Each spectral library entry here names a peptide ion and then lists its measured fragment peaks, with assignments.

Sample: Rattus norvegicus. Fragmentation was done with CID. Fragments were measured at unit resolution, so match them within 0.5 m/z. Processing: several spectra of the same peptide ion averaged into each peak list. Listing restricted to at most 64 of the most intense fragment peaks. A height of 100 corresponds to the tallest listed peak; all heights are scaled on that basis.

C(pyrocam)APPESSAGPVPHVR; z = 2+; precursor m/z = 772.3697
274.0;3 (y(2)+)
311.7;3
323.9;11
393.0;4
411.1;13 (y(3)+)
412.1;3 (y(3)+ M+1)
480.0;3
491.3;3
499.1;6
503.9;3
508.2;100 (y(4)+)
509.2;23 (y(4)+ M+1)
537.9;16 (b(5)+)
539.0;3 (b(5)+ M+1)
550.9;6
569.2;3
597.1;4 (a(6)+)
607.1;6 (b(6)-H2O+)
607.8;3
608.8;4
616.7;5 (y(12)++)
625.1;12 (b(6)+)
626.2;12
627.1;5
647.1;4
656.3;5
665.5;60 (y(13)++)
666.3;9
675.9;7
676.9;3
693.8;4
704.3;22 (y(6)+)
705.3;9 (y(6)+ M+1)
712.3;3
721.9;4
723.2;4
725.1;3
728.0;4
744.1;3
746.9;5
755.2;3 (a(8)+)
761.3;39 (y(7)+)
762.3;15 (y(7)+ M+1)
763.2;5
764.9;7
766.0;4
793.7;4
804.2;3
822.1;22 (b(9)-H2O+)
823.3;10
832.4;14 (y(8)+)
833.2;6
839.9;7
841.2;3
901.2;3
919.3;20 (y(9)+)
920.3;7 (y(9)+ M+1)
921.2;3
1006.5;14 (y(10)+)
1007.4;7 (y(10)+ M+1)
1232.6;5 (y(12)+)
1270.3;5 (b(13)+)
1369.0;5
1370.4;5
Estimated confidence: 99%